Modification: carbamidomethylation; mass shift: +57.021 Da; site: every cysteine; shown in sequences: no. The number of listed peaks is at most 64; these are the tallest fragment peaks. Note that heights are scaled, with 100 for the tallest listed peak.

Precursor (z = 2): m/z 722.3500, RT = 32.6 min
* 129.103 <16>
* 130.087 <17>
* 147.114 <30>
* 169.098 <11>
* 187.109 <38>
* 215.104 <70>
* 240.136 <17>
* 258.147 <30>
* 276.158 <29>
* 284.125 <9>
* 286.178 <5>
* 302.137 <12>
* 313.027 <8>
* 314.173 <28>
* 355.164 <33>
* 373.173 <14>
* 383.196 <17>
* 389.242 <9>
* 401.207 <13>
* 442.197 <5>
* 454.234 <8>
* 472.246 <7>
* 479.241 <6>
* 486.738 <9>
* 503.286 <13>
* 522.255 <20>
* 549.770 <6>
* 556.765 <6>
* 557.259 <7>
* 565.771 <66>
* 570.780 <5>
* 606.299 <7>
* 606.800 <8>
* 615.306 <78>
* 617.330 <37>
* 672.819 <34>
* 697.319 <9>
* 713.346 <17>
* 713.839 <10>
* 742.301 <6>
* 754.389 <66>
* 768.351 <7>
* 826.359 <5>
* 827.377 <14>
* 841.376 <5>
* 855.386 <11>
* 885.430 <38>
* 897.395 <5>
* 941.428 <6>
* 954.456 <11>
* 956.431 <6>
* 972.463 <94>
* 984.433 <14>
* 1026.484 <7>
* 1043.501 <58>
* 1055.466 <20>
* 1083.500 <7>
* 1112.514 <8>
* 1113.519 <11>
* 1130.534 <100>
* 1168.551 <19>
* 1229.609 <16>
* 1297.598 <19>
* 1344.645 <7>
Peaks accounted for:
- y1-H2O, 129.103
- y1-NH3, 130.087
- y1, 147.114
- a2, 187.109
- b2, 215.104
- y2-H2O, 258.147
- y2, 276.158
- internal DVS-H2O, 284.125
- a3, 286.178
- internal DVS, 302.137
- b3, 314.173
- internal DVSA, 373.173
- b4-H2O, 383.196
- y3, 389.242
- b4, 401.207
- b5-H2O, 454.234
- b5, 472.246
- internal HNNI, 479.241
- y8(2+), 486.738
- y4, 503.286
- y9(2+), 522.255
- y10-H2O(2+), 556.765
- y10-NH3(2+), 557.259
- y10(2+), 565.771
- y11-H2O(2+), 606.299
- y11-H2O(2+) 13C, 606.800
- y11(2+), 615.306
- y5, 617.330
- y12(2+), 672.819
- prec-H2O(2+), 713.346
- prec-NH3(2+), 713.839
- y6, 754.389
- b8, 827.377
- y7, 885.430
- b9, 941.428
- y8-H2O, 954.456
- y8, 972.463
- y9-NH3, 1026.484
- y9, 1043.501
- b10, 1055.466
- y10-H2O, 1112.514
- y10-H2O 13C, 1113.519
- y10, 1130.534
- b11, 1168.551
- y11, 1229.609
- b12, 1297.598
Peptide: VDVSASMHNNIEK, probability 99%
Modifications: none | Calculated monoisotopic mass: 1442.6824 Da | Matched intensity: 87% | Cleavages seen: 12 of 12 | Precursor neutral mass: 1442.685 Da | Stretches of unproven order: none

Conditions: The sample under study is from Homo sapiens. Ion dissociation was performed by HCD.